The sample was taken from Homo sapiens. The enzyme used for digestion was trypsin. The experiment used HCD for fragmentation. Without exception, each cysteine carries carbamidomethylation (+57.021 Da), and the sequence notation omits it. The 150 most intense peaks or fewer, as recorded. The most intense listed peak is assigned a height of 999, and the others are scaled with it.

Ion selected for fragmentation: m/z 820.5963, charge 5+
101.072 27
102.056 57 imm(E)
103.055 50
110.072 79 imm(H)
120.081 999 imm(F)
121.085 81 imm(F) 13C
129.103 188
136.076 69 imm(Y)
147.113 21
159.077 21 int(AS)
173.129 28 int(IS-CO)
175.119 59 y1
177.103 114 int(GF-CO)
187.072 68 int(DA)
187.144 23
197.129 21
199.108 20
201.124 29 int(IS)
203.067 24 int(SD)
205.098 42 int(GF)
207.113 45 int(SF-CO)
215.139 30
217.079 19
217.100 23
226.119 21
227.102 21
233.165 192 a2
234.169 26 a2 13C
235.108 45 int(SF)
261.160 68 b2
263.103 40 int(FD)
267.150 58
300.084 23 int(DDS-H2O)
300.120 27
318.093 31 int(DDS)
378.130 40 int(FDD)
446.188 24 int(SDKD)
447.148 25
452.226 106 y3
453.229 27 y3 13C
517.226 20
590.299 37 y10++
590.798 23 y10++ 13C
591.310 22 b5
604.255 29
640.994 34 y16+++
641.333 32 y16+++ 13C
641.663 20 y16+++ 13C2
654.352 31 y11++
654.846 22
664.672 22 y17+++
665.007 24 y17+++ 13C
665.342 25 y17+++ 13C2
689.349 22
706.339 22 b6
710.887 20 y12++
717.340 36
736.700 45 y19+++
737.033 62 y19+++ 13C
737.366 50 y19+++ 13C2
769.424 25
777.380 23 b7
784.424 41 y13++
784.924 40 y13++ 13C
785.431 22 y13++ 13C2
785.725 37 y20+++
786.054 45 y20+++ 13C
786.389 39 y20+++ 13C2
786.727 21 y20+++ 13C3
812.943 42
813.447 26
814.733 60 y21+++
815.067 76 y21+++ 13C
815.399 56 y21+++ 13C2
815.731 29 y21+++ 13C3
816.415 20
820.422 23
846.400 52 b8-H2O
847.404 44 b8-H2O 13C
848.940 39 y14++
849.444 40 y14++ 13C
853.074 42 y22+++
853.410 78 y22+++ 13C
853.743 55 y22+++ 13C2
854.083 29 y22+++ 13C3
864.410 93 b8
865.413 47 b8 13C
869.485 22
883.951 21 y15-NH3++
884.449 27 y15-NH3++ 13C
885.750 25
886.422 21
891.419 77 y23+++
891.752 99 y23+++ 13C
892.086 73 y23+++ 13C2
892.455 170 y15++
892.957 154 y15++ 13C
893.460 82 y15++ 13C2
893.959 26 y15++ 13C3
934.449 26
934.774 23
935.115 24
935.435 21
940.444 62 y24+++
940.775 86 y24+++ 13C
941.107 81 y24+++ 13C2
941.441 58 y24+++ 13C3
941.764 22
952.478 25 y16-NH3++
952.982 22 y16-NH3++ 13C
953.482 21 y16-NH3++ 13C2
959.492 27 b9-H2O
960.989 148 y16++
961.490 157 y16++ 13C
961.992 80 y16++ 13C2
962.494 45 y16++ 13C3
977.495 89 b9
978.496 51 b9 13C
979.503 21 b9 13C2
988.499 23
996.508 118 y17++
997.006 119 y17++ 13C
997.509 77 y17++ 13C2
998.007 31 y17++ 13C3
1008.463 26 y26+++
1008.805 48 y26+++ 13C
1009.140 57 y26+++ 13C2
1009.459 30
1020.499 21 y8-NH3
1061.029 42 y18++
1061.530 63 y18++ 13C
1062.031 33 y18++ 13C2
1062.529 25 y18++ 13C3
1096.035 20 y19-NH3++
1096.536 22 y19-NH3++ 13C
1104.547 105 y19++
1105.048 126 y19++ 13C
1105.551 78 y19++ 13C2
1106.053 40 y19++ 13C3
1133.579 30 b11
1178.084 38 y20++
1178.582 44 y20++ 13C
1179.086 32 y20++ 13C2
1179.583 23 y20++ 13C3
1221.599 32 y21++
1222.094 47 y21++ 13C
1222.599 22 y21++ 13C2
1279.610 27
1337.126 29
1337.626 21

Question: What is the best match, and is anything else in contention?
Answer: FISDKDASIVGFFDDSFSEAHSEFLKAASNLRDNYR 99%

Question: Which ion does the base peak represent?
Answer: The ion imm(F) accounts for m/z 120.081: the immonium ion of phenylalanine.

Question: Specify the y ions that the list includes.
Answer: y1, y3, y10, y11, y12, y13, y14, y15, y16, y17, y18, y19, y20, y21, y22, y23, y24 and y26.

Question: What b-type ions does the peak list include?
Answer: b2, b5, b6, b7, b8, b9 and b11.